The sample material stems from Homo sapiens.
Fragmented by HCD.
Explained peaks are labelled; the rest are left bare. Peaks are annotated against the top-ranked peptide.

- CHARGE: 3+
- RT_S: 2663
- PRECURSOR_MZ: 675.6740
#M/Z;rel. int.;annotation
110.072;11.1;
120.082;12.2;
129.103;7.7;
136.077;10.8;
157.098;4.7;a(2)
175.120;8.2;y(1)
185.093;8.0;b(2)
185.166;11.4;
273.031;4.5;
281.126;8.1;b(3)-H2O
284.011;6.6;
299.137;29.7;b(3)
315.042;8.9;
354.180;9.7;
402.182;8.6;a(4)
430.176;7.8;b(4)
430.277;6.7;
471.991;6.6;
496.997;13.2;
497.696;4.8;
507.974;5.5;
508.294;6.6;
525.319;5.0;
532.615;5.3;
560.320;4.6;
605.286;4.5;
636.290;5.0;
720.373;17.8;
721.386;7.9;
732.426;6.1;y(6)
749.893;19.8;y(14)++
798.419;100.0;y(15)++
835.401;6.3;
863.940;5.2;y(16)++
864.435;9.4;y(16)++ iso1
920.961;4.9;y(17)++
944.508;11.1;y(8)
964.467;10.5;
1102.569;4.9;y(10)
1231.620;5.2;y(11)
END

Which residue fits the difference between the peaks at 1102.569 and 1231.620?
The match is glutamate (E): gap 129.051, residue mass 129.043.

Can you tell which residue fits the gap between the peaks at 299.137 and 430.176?
With a residue mass of 131.040, methionine (M) matches the gap of 131.039.

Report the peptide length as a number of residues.
A total of 19 residues.

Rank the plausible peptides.
1) PSNMPPGIEASPDKMLQGR (0.99)

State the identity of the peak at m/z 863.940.
Assignment for m/z 863.940: y(16)++, i.e. the last 16 residues (MPPGIEASPDKMLQGR), charge 2+.

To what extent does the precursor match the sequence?
Error in ppm: +9.0 (calculated m/z 675.6679).

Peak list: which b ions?
b2, b3 and b4.

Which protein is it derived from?
Catalase (CAT, P04040), residues 336 to 354.